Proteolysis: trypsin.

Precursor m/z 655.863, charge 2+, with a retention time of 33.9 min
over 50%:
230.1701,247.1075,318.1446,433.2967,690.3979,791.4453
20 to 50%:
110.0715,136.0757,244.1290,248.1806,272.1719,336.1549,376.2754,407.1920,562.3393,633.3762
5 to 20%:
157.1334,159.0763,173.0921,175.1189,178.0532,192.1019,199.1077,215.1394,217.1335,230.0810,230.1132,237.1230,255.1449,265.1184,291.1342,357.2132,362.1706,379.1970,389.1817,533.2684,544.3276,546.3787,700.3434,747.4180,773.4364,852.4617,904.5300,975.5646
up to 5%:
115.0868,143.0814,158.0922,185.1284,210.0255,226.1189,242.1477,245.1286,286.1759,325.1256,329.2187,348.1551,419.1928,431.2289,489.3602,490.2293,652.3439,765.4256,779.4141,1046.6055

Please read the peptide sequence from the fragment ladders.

The precursor ion at m/z 655.863 carries charge 2+, so its neutral mass is 1309.711 Da.

y ladder as read from the C-terminus, with water plus a proton (19.018) as the base:
y1 376.2754: +357.2576 = K(+229.16)
y2 433.2967: +57.0213 = G
y3 562.3393: +129.0426 = E
y4 633.3762: +71.0369 = A
y5 690.3979: +57.0217 = G
y6 791.4453: +101.0474 = T
y7 904.5300: +113.0847 = L/I
y8 975.5646: +71.0346 = A
y9 1046.6055: +71.0409 = A
Going from the last y ion to the whole peptide (MH+): 264.11 = a gap that could be T + Y

The b series goes from the N-terminus, and its starting value is a proton (1.007):
b2 265.1184: +264.1111 = a gap that could be T + Y
b3 336.1549: +71.0365 = A
b4 407.1920: +71.0371 = A

Together the steps give [264.1111]AALTGAEGK[TMT6plex], with each open stretch written as its mass. L = Leu or Ile.

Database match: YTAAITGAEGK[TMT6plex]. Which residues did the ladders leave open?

YT weighs 264.111, for the gap of 264.1111.
The whole peptide comes to 1309.708 Da, against 1309.711 measured.

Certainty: 99%
Ion assignments: y6 (791.4453) | y2 (433.2967) | b3-H2O (318.1446) | y5 (690.3979) | b2-H2O (247.1075) | tag ion (230.1701) | imm Y (136.0757) | y3 (562.3393) | y1 (376.2754) | b3 (336.1549) | internal-TAA (244.1290) | y4 (633.3762) | b4 (407.1920) | y7 (904.5300) | b2 (265.1184) | a2 (237.1230) | a4 (379.1970) | internal-TA (173.0921) | b4-H2O (389.1817) | y6-H2O (773.4364) | internal-TAAI (357.2132) | y3-H2O (544.3276) | internal-AI-CO (157.1334) | internal-TG (159.0763) | internal-IT (215.1394) | y8 (975.5646) | internal-TGA (230.1132) | y9 (1046.6055) | internal-AIT (286.1759) | internal-AA (143.0814) | internal-AI (185.1284) | internal-TAA-H2O (226.1189) | internal-AA-CO (115.0868)